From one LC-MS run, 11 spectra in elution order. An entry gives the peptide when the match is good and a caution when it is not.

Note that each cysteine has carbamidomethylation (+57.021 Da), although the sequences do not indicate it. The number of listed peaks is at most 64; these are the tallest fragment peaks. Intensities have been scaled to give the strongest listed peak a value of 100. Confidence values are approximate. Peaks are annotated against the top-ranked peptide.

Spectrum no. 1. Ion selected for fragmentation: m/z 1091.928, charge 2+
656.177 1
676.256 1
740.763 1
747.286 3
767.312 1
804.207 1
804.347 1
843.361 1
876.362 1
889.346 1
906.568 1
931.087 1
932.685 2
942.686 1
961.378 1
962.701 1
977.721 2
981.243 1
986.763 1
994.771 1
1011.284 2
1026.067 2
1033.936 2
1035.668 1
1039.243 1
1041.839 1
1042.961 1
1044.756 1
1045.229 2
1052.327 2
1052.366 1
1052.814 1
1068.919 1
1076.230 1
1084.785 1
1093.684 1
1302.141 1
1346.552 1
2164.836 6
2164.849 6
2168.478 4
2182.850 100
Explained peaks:
676.256 → b8-H2O
2182.850 → parent
Shortlist:
1. SSGNSSSSGSGSGSTSAGSSS[Phospho]PGAR: 25%
2. SSGNSSSSGSGSGSTSAGSS[Phospho]SPGAR: 5%
3. SSGNSSSSGSGSGSTSAGS[Phospho]SSPGAR: 5%
4. SSGNSSSSGSGSGSTS[Phospho]AGSSSPGAR: 5%
5. another sequence or form: 60%

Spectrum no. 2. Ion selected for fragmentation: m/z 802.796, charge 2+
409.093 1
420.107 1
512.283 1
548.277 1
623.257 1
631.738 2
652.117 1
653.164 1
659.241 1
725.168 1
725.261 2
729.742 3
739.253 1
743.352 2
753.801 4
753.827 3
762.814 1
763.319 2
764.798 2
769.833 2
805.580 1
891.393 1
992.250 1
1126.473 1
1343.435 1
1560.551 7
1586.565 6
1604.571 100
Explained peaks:
512.283 → y4
743.352 → y6 +CA
725.168 → b4
1343.435 → b9
729.742 → b10++ +D
753.801 → parent-H3PO4++
1604.571 → parent
Shortlist:
1. TY[Phospho]HY[Phospho]HCALHDK: 75%
2. T[Phospho]YHY[Phospho]HCALHDK: 5%
3. another sequence or form: 20%

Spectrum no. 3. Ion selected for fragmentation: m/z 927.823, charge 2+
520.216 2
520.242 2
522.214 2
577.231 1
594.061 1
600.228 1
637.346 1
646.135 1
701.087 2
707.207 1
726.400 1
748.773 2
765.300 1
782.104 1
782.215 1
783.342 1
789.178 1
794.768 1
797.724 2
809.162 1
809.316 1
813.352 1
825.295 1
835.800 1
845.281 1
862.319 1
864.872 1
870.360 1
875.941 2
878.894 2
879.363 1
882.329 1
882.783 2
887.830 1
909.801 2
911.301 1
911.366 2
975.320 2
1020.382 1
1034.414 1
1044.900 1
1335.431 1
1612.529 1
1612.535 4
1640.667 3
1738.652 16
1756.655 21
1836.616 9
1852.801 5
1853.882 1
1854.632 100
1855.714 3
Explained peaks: none made
Shortlist: unassigned

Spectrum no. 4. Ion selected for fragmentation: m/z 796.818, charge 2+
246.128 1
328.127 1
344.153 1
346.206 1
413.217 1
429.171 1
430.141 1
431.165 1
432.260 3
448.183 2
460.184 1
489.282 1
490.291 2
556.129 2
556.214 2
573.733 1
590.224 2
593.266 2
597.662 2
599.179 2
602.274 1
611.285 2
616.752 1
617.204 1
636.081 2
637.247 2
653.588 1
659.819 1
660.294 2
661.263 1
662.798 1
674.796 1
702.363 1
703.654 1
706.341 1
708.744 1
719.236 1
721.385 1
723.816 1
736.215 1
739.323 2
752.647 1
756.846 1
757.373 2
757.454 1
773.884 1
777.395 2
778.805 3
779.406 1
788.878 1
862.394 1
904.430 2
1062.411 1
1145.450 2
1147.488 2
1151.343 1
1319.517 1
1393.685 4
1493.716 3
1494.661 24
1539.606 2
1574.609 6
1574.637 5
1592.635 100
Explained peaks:
432.260 → y4
489.282 → y5 +G
777.395 → y9
1145.450 → y13
616.752 → y14++ +S
1319.517 → y15 +S
448.183 → b4
702.363 → y8-H2O
904.430 → y11-NH3
611.285 → y15-H3PO4++
246.128 → a2
1592.635 → parent
Shortlist:
1. WSSSGS[Phospho]GSGSGSGSLGR: 45%
2. WSSSGSGS[Phospho]GSGSGSLGR: 30%
3. WSSSGSGSGS[Phospho]GSGSLGR: 5%
4. another sequence or form: 20%

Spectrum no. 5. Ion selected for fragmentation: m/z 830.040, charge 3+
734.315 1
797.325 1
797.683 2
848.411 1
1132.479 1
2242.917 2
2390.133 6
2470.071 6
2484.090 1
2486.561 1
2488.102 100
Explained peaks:
734.315 → y6
2242.917 → b20
2488.102 → parent
Shortlist:
1. KPDGVKESTESS[Phospho]NTTIEDEDVK: 10%
2. KPDGVKESTES[Phospho]SNTTIEDEDVK: 10%
3. KPDGVKES[Phospho]TESSNTTIEDEDVK: 10%
4. KPDGVKESTESSNT[Phospho]TIEDEDVK: 10%
5. another sequence or form: 60%

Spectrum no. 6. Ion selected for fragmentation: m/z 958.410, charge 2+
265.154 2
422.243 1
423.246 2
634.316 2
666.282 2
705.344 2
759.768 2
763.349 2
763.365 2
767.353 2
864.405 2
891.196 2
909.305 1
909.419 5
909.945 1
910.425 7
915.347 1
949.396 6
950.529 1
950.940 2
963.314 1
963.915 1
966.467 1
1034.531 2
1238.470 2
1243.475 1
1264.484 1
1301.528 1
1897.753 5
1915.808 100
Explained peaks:
422.243 → y3 +FQK
634.316 → y5 +PD
763.365 → y6 +E
864.405 → y7 +T
1264.484 → b12-H2O
909.419 → parent-H3PO4++
949.396 → parent-H2O++
1915.808 → parent
Shortlist:
1. HSLNSSS[Phospho]ASTTEPDFQK: 20%
2. HSLNSSSAS[Phospho]TTEPDFQK: 20%
3. HSLNSS[Phospho]SASTTEPDFQK: 15%
4. HSLNS[Phospho]SSASTTEPDFQK: 15%
5. another sequence or form: 30%

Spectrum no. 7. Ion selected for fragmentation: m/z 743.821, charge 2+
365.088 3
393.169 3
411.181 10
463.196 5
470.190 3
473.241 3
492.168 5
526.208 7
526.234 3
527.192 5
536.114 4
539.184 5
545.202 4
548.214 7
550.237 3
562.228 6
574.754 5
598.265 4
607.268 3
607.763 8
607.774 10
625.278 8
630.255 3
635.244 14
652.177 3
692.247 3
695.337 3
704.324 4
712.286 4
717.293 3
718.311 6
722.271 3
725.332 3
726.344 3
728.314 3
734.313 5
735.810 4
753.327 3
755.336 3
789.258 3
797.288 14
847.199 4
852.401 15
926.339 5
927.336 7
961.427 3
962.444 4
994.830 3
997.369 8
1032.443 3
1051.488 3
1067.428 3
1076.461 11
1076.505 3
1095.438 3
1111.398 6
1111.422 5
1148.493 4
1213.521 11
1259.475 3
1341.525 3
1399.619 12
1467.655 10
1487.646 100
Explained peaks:
548.214 → y4
635.244 → y5 +S
734.313 → y6 +V
961.427 → y8 +VQ
1076.461 → y9 +D
1213.521 → y10 +H
607.268 → y10++
1399.619 → y11 +W
411.181 → b3 +SWH
526.208 → b4 +D
625.278 → b5 +V
753.327 → b6 +Q
852.401 → b7 +V
717.293 → y6-NH3
598.265 → y10-H2O++
393.169 → b3-H2O
Shortlist:
1. SWHDVQVSSAY[Phospho]K: 99%

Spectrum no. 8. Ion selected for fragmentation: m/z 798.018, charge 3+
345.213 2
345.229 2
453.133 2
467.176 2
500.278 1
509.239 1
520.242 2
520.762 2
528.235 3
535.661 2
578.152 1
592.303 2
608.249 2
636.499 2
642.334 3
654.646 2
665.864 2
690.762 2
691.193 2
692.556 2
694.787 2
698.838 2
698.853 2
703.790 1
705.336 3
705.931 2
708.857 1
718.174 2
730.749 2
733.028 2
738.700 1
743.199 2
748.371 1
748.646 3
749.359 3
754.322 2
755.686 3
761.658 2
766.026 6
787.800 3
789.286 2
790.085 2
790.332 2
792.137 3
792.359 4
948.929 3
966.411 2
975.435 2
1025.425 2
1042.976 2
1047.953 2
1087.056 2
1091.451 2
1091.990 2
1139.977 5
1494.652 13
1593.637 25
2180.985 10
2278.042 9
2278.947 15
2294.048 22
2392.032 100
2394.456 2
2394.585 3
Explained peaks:
345.213 → y3 +PTK
520.242 → y8++
1091.451 → y18++
2278.947 → y19 +P
1139.977 → y19++
2180.985 → y19-H3PO4
975.435 → b17-H3PO4++
2392.032 → parent
Shortlist:
1. IPS[Phospho]TENSSQEISVEERT[Phospho]PTK: 35%
2. IPST[Phospho]ENSSQEISVEERT[Phospho]PTK: 25%
3. IPSTENS[Phospho]SQEISVEERT[Phospho]PTK: 15%
4. another sequence or form: 25%

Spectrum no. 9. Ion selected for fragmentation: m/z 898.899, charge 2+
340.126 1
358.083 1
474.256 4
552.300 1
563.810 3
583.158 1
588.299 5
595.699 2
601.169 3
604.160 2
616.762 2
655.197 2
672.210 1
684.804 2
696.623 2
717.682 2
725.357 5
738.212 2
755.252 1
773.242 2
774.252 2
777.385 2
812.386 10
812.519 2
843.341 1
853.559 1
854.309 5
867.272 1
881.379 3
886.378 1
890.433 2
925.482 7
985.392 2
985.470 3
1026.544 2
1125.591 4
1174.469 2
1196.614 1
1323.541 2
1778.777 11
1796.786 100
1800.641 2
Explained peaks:
588.299 → y5
985.392 → y8 +S[Phospho]ET
812.386 → b6
1323.541 → b10
1796.786 → parent
Shortlist:
1. EY[Phospho]LKVVS[Phospho]ETNDAIR: 40%
2. EY[Phospho]LKVVSET[Phospho]NDAIR: 20%
3. another sequence or form: 40%

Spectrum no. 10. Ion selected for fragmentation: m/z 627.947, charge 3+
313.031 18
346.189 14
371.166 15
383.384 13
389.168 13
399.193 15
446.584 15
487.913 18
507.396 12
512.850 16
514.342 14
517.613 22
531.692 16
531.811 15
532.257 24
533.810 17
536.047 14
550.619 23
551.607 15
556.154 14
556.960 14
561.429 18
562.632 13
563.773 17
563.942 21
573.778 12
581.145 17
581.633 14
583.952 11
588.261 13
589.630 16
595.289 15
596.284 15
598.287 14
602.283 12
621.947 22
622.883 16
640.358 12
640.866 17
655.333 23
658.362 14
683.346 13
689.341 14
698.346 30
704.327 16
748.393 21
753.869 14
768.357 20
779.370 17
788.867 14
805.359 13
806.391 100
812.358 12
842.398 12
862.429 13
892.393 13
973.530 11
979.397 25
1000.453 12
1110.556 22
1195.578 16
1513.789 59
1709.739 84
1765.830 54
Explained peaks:
683.346 → y6
979.397 → y8 +S[Phospho]E
1709.739 → y15
389.168 → b4
514.342 → y5-H3PO4
1195.578 → y11-H3PO4
598.287 → y11-H3PO4++
698.346 → y13-H3PO4++
806.391 → y15-H3PO4++
595.289 → parent-H3PO4+++
621.947 → parent-H2O+++
Shortlist:
1. TASESISNLS[Phospho]EAGS[Phospho]IKK: 80%
2. TASESIS[Phospho]NLSEAGS[Phospho]IKK: 5%

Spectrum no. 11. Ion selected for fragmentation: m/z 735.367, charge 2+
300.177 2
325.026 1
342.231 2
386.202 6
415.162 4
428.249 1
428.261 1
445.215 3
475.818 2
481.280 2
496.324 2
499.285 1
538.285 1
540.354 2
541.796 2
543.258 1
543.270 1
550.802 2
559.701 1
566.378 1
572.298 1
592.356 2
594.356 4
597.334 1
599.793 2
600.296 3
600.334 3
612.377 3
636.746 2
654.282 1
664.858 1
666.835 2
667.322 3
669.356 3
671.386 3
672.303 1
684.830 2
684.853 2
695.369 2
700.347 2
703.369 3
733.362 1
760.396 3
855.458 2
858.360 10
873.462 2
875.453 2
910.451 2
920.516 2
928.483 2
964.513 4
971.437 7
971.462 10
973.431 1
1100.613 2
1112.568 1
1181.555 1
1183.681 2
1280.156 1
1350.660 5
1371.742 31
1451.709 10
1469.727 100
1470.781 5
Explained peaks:
415.162 → y3 +KS[Phospho]T
543.258 → y4 +K
672.303 → y5 +E
858.360 → y7 +GE
971.437 → y8 +L
599.793 → y10++ +NL
386.202 → b4
499.285 → b5 +L
612.377 → b6 +L
1183.681 → b11
1350.660 → b12 +S[Phospho]
654.282 → y5-H2O
703.369 → y6-H3PO4
760.396 → y7-H3PO4
873.462 → y8-H3PO4
1100.613 → y10-H3PO4
1181.555 → y10-NH3
550.802 → y10-H3PO4++
600.334 → y11-H3PO4++
481.280 → b5-H2O
594.356 → b6-H2O
910.451 → b9-NH3
666.835 → b12-H2O++
667.322 → b12-NH3++
1469.727 → parent
Shortlist:
1. ATVNLLGEEKKS[Phospho]T: 85%
2. ATVNLLGEEKKST[Phospho]: 15%

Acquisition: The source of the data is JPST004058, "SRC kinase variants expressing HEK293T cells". In terms of species, the sample is from Homo sapiens. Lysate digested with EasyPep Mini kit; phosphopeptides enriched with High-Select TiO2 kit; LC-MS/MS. Experimental condition: strain: HEK293T; material: cell lysate; extract: TiO2 phosphopeptide enrichment. The proteins had been digested by trypsin.